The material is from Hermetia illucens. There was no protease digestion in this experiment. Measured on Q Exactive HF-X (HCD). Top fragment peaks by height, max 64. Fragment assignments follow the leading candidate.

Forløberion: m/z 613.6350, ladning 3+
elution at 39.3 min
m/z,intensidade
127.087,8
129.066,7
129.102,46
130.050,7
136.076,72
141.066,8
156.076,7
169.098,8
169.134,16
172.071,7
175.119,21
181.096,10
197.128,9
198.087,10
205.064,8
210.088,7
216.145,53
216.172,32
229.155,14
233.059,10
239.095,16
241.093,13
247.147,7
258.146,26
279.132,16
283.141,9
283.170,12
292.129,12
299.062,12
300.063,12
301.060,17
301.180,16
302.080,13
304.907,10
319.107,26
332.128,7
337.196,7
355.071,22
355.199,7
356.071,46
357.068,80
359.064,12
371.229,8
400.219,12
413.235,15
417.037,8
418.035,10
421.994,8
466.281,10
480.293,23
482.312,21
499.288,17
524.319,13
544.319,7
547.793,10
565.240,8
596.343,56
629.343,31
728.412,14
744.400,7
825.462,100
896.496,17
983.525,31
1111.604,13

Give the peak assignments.
y1 = 175.119; y3 = 466.281; y4 = 629.343; y5 = 728.412; y6 = 825.462; y6++ = 413.235; y7 = 896.496; y8 = 983.525; y9 = 1111.604; b2 = 172.071; b3 = 319.107; b5 = 565.240; y9-NH3++ = 547.793; b3-NH3 = 302.080; internal SAPV = 355.199; immonium Y = 136.076

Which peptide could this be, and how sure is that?
NGM(ox)VFYQSAPVYYKR, near certain, 99%

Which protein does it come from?
Uncharacterized protein (HERILL_LOCUS5158, A0A7R8YS20), residues 24 to 38.